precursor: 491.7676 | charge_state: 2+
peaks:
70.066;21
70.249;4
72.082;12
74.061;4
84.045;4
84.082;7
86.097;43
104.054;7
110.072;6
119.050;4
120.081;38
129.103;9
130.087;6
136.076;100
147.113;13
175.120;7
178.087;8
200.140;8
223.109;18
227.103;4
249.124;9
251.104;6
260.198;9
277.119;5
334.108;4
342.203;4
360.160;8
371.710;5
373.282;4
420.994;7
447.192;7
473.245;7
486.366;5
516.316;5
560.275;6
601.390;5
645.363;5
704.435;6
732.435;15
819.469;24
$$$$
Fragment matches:
147.11 y1 +K
260.20 y2 +I
373.28 y3 +L
486.37 y4 +L
601.39 y5 +D
732.44 y6 +M
819.47 y7 +S
251.10 b2 +YS
129.10 y1-H2O
130.09 y1-NH3
223.11 a2
334.11 int SMD
342.20 int DLL
360.16 int MDL
447.19 int SMDL
473.25 int MDLL
84.08 immonium K-NH3
86.10 immonium L/I
104.05 immonium M
136.08 immonium Y
Matches:
- YSMDLLIK | 0.99
PTMs: none; Formula: C45H75N9O13S; Calculated monoisotopic mass: 981.5205 Da; Mass error: +0.1 ppm; Share of listed intensity explained: 64%; Cleavages seen: 7 of 7; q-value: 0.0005; Source protein: Glycosyltransferase family 4 protein (HWQ14_12980, A0A7H8UF14); Residues: 349-356; Measured neutral mass: 981.521 Da

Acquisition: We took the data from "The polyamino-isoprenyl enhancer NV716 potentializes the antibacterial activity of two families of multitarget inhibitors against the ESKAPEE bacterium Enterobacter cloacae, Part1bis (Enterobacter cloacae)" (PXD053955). The sample analysed here came from Enterobacter cloacae. Sample conditions: strain: ATCC 23355; material: cell lysate; extract: streptavidin enrichment of click-labelled proteins. Cleavage enzyme: trypsin. Measurements were performed with Q Exactive Plus as the instrument. Peaks come from MaxQuant's processed lists, in which most multiply charged fragments are given as 1+.